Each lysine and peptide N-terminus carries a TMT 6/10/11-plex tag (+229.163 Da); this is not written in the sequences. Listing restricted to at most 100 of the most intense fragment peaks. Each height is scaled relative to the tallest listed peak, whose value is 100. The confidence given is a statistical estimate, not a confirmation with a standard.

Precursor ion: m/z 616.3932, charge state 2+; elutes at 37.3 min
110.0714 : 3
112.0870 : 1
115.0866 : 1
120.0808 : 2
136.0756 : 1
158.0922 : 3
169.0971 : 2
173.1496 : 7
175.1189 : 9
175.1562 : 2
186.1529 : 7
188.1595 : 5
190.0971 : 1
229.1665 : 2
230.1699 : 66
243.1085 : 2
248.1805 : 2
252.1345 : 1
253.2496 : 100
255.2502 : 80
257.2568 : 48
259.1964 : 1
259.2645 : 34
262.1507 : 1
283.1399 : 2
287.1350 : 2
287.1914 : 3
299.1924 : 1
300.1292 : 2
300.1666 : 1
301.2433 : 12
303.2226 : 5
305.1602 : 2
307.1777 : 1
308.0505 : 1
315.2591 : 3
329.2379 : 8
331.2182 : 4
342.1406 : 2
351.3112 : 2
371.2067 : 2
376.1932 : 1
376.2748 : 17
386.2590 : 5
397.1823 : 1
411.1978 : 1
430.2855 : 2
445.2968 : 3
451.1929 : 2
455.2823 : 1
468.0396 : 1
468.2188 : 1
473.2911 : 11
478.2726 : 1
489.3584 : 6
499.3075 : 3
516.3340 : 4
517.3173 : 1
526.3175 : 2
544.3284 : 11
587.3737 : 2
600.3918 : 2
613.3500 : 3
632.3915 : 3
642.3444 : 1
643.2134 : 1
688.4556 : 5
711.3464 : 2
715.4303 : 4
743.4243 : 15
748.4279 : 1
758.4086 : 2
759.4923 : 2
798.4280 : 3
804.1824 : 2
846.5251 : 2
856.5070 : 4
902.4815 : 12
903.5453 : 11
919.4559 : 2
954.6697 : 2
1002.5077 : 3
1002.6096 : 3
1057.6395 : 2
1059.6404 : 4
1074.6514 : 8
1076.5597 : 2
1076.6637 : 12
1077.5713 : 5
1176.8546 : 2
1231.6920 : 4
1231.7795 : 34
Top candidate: VGSAAQLK
Probability: 65%
Close rivals: VGSAAQIK 35%
I/L variants: identical fragment masses.
Precursor neutral mass: 1230.772 Da
Peak annotations for the first candidate: tag ion (230.1699), a1 (301.2433), b1 (329.2379), y1 (376.2748), b2 (386.2590), a3 (445.2968), b3-H2O (455.2823), b3 (473.2911), y2 (489.3584), a4 (516.3340), b4-H2O (526.3175), b4 (544.3284), y3-NH3 (600.3918), y4 (688.4556), a6 (715.4303), b6 (743.4243), y5 (759.4923), y6 (846.5251), b7 (856.5070), y7 (903.5453), p (1231.7795)

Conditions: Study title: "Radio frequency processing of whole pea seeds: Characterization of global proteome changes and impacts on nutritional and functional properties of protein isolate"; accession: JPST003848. The sample material stems from Lathyrus oleraceus subsp. oleraceus. Recorded for this sample: material: seed protein isolate. Cleaved with trypsin. The spectra were recorded on Q Exactive.